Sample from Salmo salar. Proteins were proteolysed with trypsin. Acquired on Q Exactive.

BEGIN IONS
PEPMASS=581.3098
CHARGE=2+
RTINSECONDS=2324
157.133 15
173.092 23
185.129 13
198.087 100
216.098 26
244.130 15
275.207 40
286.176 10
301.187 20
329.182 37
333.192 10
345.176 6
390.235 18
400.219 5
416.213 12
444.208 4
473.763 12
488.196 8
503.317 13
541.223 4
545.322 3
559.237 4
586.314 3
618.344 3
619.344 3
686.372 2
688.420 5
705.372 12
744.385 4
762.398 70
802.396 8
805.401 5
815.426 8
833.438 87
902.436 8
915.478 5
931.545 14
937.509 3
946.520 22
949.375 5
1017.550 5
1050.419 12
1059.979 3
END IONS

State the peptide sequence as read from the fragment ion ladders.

Neutral mass 1160.605 Da (precursor m/z 581.3098, 2+).

Reading from the C-terminal end, the y series starts at water plus a proton (19.018):
y2 275.207: +256.189 = a gap consistent with K + K
y3 390.235: +115.028 = D
y4 503.317: +113.082 = L/I
y5 618.344: +115.027 = D
y6 705.372: +87.028 = S
y7 762.398: +57.026 = G
y8 833.438: +71.040 = A
y9 946.520: +113.082 = L/I
y10 1017.550: +71.030 = A
Difference between MH+ and the last y ion: 144.06 = a gap that fits G + S (order open)

b-ion ladder, read starting at the N-terminus, from a single proton (1.007):
b2 216.098: +215.091 = a gap that fits N + T, or Q + S (order open)
b3 329.182: +113.084 = L/I
b4 400.219: +71.037 = A

That gives [144.06]ALAGSDLD[256.189]; these steps do not settle the rest. Read L as L or I.

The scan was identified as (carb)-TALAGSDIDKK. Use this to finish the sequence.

(carb)-T accounts for the 144.06 gap (calc. 144.053).
KK accounts for the 256.189 gap (calc. 256.190).
Calculated mass 1160.604 Da; observed 1160.605 Da.

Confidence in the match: 90%
Assignments: 157.133 int. AL-CO, 185.129 int. AL, 198.087 b2-H2O, 216.098 b2, 244.130 int. DK, 275.207 y2, 301.187 a3, 329.182 b3, 390.235 y3, 400.219 b4, 473.763 y9²⁺, 503.317 y4, 618.344 y5, 705.372 y6, 744.385 y7-H2O, 762.398 y7, 815.426 y8-H2O, 833.438 y8, 946.520 y9, 1017.550 y10